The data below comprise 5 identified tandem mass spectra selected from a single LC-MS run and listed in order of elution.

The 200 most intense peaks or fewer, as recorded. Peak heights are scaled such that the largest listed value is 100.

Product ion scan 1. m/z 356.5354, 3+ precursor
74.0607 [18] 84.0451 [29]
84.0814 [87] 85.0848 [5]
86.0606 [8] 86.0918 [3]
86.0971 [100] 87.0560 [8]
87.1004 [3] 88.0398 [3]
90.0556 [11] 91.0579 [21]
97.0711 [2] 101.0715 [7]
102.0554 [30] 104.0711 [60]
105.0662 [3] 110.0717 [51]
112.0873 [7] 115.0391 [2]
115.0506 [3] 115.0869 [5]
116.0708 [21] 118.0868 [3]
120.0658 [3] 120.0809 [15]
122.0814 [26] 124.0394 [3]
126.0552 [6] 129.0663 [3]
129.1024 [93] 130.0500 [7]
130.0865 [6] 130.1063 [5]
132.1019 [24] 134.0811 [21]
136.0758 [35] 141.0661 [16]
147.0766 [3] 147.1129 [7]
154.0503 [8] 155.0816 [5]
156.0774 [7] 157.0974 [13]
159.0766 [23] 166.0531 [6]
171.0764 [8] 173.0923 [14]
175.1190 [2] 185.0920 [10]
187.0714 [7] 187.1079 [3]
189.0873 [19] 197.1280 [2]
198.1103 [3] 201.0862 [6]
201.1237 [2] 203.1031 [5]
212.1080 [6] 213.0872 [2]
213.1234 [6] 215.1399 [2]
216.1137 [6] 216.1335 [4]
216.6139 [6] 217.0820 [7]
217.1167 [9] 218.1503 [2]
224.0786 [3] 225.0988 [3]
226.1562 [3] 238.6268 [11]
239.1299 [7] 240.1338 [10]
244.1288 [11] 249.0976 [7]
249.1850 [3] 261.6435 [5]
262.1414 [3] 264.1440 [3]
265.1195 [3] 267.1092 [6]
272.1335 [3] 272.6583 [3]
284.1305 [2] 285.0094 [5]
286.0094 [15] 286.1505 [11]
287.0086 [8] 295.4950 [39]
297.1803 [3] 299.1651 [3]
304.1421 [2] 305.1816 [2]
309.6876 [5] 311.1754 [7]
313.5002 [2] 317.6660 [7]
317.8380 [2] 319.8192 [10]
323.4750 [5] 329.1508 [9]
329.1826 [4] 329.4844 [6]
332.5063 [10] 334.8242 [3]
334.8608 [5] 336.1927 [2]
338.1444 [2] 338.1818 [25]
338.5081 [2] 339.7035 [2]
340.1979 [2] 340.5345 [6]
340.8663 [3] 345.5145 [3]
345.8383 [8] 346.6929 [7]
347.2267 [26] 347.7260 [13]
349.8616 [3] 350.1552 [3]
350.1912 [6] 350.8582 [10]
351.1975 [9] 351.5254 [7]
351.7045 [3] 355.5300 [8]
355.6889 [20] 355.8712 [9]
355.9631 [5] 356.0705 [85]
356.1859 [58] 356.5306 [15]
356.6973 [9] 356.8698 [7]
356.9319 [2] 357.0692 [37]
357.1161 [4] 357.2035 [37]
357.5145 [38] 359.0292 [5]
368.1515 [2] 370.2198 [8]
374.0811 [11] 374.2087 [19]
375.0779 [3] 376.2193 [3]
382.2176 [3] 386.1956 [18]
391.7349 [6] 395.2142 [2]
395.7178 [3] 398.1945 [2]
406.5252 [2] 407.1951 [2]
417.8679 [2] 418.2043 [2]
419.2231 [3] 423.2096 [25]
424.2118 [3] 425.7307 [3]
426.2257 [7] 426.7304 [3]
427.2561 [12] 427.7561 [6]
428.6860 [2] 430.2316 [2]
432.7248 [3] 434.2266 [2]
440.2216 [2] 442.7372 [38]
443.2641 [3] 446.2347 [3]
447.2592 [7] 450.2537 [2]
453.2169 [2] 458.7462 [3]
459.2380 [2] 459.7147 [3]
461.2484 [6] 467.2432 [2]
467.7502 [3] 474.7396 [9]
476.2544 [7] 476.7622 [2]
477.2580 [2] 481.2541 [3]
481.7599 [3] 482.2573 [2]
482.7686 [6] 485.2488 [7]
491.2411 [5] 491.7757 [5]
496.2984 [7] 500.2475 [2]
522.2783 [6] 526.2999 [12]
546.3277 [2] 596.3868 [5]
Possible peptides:
#1 REHVVAASKA 0.90
Intensity explained: 18%
Annotation: {"90.0556": "y1", "218.1503": "y2", "305.1816": "y3", "376.2193": "y4", "447.2592": "y5", "546.3277": "y6", "391.7349": "y8^2", "286.1505": "b2", "423.2096": "b3", "212.1080": "b3^2", "522.2783": "b4", "261.6435": "b4^2", "311.1754": "b5^2", "346.6929": "b6^2", "382.2176": "b7^2", "425.7307": "b8^2", "201.1237": "y2-NH3", "430.2316": "y5-NH3", "203.1031": "b3-H2O^2", "338.1818": "b6-NH3^2", "395.2142": "a3", "350.8582": "prec-NH3^3", "84.0451": "E-H2O immonium", "84.0814": "K-NH3 immonium", "102.0554": "E immonium", "110.0717": "H immonium", "112.0873": "R-NH3 immonium", "85.0848": "K-NH3 immonium isotope", "424.2118": "b3 isotope"}

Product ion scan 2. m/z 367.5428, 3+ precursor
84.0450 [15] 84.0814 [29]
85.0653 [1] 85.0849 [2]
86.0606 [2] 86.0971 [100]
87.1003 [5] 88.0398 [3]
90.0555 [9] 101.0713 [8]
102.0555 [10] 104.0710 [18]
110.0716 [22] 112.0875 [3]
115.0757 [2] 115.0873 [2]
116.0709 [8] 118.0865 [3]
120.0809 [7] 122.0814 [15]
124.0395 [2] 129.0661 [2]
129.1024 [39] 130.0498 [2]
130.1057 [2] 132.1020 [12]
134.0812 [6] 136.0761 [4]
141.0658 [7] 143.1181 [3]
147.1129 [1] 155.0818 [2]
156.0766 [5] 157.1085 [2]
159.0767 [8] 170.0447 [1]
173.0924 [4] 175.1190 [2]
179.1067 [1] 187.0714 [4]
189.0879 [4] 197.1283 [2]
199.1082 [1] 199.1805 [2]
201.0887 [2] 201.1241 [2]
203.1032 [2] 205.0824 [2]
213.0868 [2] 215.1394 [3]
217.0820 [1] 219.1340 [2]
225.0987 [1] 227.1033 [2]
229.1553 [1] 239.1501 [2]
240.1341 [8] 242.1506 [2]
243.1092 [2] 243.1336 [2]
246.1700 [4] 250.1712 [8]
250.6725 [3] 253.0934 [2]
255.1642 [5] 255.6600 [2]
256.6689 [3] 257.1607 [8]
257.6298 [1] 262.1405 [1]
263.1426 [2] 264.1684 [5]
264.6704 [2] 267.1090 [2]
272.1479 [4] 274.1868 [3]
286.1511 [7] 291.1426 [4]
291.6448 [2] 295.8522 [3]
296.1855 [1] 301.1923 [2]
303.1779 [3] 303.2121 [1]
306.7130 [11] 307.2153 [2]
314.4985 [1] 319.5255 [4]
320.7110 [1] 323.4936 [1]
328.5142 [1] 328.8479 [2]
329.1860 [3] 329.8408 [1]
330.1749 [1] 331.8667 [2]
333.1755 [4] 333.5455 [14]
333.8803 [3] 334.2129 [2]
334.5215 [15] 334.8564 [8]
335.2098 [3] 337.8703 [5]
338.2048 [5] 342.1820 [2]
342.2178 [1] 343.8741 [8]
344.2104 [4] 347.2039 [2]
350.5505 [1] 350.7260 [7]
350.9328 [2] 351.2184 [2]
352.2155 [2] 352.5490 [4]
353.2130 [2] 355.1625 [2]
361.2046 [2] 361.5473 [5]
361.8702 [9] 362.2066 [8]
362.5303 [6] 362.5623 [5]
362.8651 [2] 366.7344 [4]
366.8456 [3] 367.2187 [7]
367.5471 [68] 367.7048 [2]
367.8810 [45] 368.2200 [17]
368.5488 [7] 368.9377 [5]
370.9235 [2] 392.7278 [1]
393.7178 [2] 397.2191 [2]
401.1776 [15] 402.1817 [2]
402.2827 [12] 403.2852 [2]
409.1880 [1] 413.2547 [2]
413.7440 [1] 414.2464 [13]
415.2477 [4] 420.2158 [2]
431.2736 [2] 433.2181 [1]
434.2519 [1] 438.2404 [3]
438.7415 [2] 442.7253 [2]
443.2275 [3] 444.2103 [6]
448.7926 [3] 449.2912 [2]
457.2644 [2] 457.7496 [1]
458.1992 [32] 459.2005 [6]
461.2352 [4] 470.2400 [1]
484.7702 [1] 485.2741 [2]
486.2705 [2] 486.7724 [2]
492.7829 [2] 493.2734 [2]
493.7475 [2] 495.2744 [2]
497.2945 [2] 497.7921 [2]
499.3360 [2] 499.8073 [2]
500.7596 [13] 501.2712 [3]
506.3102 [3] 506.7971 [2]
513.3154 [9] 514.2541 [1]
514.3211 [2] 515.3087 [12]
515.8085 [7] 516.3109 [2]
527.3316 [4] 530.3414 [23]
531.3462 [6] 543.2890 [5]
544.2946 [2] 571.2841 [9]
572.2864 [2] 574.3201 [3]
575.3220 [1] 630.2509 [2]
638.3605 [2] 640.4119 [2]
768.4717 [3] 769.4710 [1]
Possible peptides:
#1 REDGIQKRV 0.99
Intensity explained: 32% | From protein: AH receptor-interacting protein (AIP, O00170) | Position in protein: 9-17
Annotation: {"118.0865": "y1", "274.1868": "y2", "402.2827": "y3", "530.3414": "y4", "350.7260": "y6^2", "286.1511": "b2", "401.1776": "b3", "458.1992": "b4", "571.2841": "b5", "257.1607": "y2-NH3", "513.3154": "y4-NH3", "342.2178": "y6-NH3^2", "543.2890": "a5", "361.8702": "prec-NH3^3", "84.0450": "E-H2O immonium", "84.0814": "K-NH3 immonium", "86.0971": "L/I immonium", "88.0398": "D immonium", "101.0713": "Q immonium", "102.0555": "E immonium", "112.0875": "R-NH3 immonium", "85.0849": "K-NH3 immonium isotope", "87.1003": "L/I immonium isotope", "362.2066": "prec-NH3^3 isotope", "402.1817": "b3 isotope", "403.2852": "y3 isotope", "459.2005": "b4 isotope", "514.3211": "y4-NH3 isotope", "531.3462": "y4 isotope", "544.2946": "a5 isotope", "572.2864": "b5 isotope"}
Probable second peptide in the scan: REKLLQKDA, charge 3, m/z 367.55; its peaks: y1 90.0555, y2 205.0824, y3 333.1755, b3 414.2464, y4 461.2352, b4 527.3316, y5 574.3201, b5 640.4119, b6 768.4717

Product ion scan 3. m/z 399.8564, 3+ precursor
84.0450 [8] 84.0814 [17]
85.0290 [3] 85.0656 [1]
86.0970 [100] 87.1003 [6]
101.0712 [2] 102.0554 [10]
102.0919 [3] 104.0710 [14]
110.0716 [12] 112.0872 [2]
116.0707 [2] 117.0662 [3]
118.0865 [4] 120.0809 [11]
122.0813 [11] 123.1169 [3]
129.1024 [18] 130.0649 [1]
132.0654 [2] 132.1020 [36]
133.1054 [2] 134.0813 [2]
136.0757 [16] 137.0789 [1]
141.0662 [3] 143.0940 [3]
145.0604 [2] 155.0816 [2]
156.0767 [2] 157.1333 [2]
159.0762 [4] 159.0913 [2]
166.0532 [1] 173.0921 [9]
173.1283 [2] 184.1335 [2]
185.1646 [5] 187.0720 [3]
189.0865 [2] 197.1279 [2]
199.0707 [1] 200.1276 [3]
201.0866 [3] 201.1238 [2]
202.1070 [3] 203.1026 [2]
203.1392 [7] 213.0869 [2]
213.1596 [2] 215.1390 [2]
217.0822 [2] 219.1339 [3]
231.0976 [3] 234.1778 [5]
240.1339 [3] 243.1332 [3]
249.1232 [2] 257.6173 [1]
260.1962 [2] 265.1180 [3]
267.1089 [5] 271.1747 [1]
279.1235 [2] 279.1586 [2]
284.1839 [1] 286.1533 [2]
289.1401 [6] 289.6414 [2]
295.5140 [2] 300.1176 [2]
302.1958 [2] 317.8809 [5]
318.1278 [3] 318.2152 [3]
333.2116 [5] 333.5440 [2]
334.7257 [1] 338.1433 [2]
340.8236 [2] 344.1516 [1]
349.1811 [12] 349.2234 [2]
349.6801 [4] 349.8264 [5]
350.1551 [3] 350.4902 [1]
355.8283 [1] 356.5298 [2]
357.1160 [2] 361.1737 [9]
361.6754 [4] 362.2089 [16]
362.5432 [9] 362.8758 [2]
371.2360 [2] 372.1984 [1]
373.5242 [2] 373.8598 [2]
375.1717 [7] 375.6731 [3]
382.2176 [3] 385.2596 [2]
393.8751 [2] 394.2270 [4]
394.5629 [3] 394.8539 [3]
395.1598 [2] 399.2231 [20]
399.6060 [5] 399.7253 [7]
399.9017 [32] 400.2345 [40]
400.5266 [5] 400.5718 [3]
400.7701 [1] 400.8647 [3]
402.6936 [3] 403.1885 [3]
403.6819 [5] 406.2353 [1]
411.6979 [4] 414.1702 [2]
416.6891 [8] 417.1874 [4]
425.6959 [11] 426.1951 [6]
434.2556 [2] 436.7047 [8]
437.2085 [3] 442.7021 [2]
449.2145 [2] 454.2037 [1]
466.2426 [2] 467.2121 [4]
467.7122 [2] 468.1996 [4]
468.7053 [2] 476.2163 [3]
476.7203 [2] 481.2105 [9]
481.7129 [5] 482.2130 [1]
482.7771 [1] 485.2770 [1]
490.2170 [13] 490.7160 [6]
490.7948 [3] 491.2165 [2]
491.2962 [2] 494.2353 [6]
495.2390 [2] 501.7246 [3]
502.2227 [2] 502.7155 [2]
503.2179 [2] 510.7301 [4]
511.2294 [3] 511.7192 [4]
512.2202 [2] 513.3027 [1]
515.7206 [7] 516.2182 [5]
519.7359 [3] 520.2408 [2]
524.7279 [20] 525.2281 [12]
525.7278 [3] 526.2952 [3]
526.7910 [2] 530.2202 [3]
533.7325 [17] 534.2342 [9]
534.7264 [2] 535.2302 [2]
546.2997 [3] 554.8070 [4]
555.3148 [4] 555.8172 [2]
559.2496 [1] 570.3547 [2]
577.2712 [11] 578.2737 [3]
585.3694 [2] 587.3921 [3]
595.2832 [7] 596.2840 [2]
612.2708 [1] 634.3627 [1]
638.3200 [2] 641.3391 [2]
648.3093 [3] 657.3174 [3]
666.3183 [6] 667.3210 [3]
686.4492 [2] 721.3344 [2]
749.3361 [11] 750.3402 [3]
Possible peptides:
#1 YERYHTESL 0.99
Intensity explained: 38% | From protein: Protein HEXIM1 (HEXIM1, O94992) | Position in protein: 271-279
Annotation: {"132.1020": "y1", "219.1339": "y2", "449.2145": "b3", "749.3361": "b5", "375.1717": "b5^2", "425.6959": "b6^2", "490.2170": "b7^2", "533.7325": "b8^2", "201.1238": "y2-H2O", "416.6891": "b6-H2O^2", "481.2105": "b7-H2O^2", "524.7279": "b8-H2O^2", "265.1180": "a2", "189.0865": "ES-CO internal", "199.0707": "ES-H2O internal", "203.1026": "TE-CO internal", "213.0869": "TE-H2O internal", "217.0822": "ES internal", "231.0976": "TE internal", "286.1533": "ER internal", "300.1176": "TES-H2O internal", "318.1278": "TES internal", "84.0450": "E-H2O immonium", "86.0970": "L/I immonium", "102.0554": "E immonium", "110.0716": "H immonium", "112.0872": "R-NH3 immonium", "136.0757": "Y immonium", "87.1003": "L/I immonium isotope", "133.1054": "y1 isotope", "137.0789": "Y immonium isotope", "375.6731": "b5^2 isotope", "417.1874": "b6-H2O^2 isotope", "426.1951": "b6^2 isotope", "481.7129": "b7-H2O^2 isotope", "482.2130": "b7-H2O^2 2nd isotope", "490.7160": "b7^2 isotope", "491.2165": "b7^2 2nd isotope", "525.2281": "b8-H2O^2 isotope", "525.7278": "b8-H2O^2 2nd isotope", "534.2342": "b8^2 isotope", "750.3402": "b5 isotope"}

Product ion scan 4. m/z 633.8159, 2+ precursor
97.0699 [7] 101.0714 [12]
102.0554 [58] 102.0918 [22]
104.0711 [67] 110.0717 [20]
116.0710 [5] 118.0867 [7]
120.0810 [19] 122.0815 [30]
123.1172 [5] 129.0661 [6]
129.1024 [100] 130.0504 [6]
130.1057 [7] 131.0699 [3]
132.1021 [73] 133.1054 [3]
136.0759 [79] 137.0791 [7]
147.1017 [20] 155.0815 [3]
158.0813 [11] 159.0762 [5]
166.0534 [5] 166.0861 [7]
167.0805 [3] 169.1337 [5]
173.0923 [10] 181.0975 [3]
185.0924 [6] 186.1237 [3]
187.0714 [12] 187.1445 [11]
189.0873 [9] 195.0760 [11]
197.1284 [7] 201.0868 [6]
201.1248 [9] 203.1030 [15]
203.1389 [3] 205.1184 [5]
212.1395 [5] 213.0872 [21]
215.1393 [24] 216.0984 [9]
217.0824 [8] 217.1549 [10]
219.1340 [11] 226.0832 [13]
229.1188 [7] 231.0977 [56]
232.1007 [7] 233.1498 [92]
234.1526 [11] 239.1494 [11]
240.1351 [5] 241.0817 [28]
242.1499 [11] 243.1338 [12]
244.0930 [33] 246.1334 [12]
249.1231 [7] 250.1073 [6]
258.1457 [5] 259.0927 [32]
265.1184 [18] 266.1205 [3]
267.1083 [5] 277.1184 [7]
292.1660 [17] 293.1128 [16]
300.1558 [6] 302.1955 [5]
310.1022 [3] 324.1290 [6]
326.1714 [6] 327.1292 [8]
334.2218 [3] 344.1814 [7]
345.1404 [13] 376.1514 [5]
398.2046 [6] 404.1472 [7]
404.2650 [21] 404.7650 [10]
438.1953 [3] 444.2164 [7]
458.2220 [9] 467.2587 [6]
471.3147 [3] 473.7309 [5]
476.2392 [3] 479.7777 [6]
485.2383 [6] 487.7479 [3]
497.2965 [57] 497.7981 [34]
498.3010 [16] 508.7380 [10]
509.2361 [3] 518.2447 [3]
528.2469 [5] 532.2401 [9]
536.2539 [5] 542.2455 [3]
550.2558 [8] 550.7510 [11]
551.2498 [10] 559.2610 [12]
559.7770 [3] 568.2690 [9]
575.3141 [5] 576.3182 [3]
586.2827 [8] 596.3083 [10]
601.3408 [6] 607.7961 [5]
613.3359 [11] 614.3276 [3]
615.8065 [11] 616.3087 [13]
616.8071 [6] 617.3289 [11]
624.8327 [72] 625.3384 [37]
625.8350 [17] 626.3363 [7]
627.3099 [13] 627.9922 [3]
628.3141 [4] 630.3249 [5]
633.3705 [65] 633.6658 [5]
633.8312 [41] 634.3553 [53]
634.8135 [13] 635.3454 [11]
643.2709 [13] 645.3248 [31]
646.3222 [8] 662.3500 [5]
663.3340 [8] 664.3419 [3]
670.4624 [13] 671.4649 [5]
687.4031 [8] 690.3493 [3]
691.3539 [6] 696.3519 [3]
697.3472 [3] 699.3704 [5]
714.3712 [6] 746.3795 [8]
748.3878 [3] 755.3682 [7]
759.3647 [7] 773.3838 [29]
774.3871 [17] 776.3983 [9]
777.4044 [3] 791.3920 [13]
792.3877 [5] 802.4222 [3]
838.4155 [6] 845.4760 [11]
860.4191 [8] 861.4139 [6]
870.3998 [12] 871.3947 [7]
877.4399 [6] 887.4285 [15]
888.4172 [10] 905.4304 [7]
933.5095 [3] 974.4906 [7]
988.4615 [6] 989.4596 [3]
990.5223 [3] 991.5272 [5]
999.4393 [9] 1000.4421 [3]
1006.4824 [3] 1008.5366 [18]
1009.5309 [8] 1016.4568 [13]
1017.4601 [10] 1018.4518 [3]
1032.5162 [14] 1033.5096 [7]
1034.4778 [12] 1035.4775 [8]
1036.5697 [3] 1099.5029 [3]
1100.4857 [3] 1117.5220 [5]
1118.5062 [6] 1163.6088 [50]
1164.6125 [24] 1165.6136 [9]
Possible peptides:
#1 EEYKLQNETL 0.99
Intensity explained: 33% | From protein: Cyclin-A2 (CCNA2, P20248) | Position in protein: 223-232
Annotation: {"132.1021": "y1", "233.1498": "y2", "476.2392": "y4", "845.4760": "y7", "1008.5366": "y8", "259.0927": "b2", "550.2558": "b4", "663.3340": "b5", "791.3920": "b6", "905.4304": "b7", "1034.4778": "b8", "568.2690": "b9^2", "215.1393": "y2-H2O", "344.1814": "y3-H2O", "458.2220": "y4-H2O", "586.2827": "y5-H2O", "699.3704": "y6-H2O", "990.5223": "y8-H2O", "241.0817": "b2-H2O", "404.1472": "b3-H2O", "532.2401": "b4-H2O", "645.3248": "b5-H2O", "773.3838": "b6-H2O", "887.4285": "b7-H2O", "888.4172": "b7-NH3", "444.2164": "b7-H2O^2", "1016.4568": "b8-H2O", "508.7380": "b8-H2O^2", "1117.5220": "b9-H2O", "1118.5062": "b9-NH3", "559.2610": "b9-H2O^2", "102.0554": "a1", "231.0977": "a2", "877.4399": "a7", "1006.4824": "a8", "327.1292": "NET-H2O internal", "345.1404": "NET internal", "485.2383": "LQNE internal", "101.0714": "Q immonium", "136.0759": "Y immonium", "133.1054": "y1 isotope", "137.0791": "Y immonium isotope", "232.1007": "a2 isotope", "234.1526": "y2 isotope", "509.2361": "b8-H2O^2 isotope", "646.3222": "b5-H2O isotope", "664.3419": "b5 isotope", "774.3871": "b6-H2O isotope", "1017.4601": "b8-H2O isotope", "1035.4775": "b8 isotope"}
Probable second peptide in the scan: YELDYGKHEL, charge 2, m/z 633.80; its peaks: b2 293.1128, y3 398.2046, y6 746.3795, y7 861.4139, y8 974.4906

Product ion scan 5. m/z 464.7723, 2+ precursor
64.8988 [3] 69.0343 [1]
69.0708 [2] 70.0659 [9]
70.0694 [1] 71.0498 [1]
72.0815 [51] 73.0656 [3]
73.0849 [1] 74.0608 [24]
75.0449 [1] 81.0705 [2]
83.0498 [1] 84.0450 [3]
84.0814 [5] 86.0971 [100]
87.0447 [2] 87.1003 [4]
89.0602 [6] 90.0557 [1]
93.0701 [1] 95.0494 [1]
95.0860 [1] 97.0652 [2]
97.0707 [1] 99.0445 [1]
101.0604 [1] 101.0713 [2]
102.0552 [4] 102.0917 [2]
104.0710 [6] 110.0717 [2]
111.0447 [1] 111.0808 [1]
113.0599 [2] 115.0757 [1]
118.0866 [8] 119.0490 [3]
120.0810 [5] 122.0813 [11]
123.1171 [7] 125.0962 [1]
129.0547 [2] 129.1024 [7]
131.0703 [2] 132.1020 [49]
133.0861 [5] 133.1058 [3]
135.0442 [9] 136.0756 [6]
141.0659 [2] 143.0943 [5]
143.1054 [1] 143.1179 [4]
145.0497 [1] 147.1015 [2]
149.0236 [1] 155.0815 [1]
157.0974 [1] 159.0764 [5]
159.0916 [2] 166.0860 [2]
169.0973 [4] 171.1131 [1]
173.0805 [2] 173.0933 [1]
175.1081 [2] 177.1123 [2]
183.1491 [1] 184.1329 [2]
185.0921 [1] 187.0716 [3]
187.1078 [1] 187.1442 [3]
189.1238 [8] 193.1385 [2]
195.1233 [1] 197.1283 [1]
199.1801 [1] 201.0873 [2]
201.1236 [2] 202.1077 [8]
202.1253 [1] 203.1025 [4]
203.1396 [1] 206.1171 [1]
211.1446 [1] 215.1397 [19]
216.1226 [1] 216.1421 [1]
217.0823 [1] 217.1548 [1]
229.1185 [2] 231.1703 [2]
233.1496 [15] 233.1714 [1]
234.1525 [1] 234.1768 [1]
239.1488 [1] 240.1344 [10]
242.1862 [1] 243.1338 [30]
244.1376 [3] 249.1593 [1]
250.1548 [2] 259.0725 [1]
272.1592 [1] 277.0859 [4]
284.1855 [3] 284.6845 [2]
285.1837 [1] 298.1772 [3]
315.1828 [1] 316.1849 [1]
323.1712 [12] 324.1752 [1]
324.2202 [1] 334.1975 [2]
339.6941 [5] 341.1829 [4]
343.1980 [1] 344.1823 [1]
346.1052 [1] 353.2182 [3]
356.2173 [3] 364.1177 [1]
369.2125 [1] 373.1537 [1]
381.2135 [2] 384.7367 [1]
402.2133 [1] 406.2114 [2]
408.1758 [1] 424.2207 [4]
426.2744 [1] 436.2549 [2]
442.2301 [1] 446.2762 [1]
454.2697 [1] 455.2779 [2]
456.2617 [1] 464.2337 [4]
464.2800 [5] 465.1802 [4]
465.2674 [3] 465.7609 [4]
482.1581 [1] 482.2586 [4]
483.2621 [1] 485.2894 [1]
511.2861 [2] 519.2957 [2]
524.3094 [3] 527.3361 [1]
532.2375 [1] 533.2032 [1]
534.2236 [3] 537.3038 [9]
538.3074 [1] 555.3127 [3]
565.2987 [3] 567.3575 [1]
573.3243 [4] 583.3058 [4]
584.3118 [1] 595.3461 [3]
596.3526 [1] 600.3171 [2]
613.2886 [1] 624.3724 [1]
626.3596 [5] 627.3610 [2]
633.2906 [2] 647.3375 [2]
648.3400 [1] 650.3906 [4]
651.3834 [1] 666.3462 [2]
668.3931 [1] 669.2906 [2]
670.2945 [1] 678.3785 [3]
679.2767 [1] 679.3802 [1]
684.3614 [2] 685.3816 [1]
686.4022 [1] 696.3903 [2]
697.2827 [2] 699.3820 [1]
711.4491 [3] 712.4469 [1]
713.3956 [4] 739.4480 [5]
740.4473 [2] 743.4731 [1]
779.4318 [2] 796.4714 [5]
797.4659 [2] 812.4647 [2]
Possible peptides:
#1 LEIPAATTI 0.99
Intensity explained: 42% | From protein: Gasdermin-E (GSDME, O60443) | Position in protein: 209-217
Annotation: {"132.1020": "y1", "233.1496": "y2", "334.1975": "y3", "573.3243": "y6", "686.4022": "y7", "243.1338": "b2", "356.2173": "b3", "524.3094": "b5", "595.3461": "b6", "696.3903": "b7", "316.1849": "y3-H2O", "555.3127": "y6-H2O", "668.3931": "y7-H2O", "678.3785": "b7-H2O", "779.4318": "b8-H2O", "215.1397": "a2", "456.2617": "prec-NH3^2", "240.1344": "PAA internal", "341.1829": "PAAT internal", "353.2182": "IPAA internal", "442.2301": "PAATT internal", "70.0659": "P immonium", "74.0608": "T immonium", "84.0450": "E-H2O immonium", "86.0971": "L/I immonium", "102.0552": "E immonium", "87.1003": "L/I immonium isotope", "133.1058": "y1 isotope", "216.1421": "a2 isotope", "234.1525": "y2 isotope", "244.1376": "b2 isotope", "596.3526": "b6 isotope", "679.3802": "b7-H2O isotope"}

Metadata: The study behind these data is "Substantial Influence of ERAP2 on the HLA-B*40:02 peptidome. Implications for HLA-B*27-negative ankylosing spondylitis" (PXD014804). This sample is of Homo sapiens origin. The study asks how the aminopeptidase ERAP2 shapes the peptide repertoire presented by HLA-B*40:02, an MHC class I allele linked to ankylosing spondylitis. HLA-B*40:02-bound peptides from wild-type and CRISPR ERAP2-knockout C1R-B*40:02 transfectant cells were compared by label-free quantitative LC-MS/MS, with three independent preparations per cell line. The peptides were analyzed without enzymatic digestion. Fragmentation was carried out by HCD, with Q Exactive as the instrument.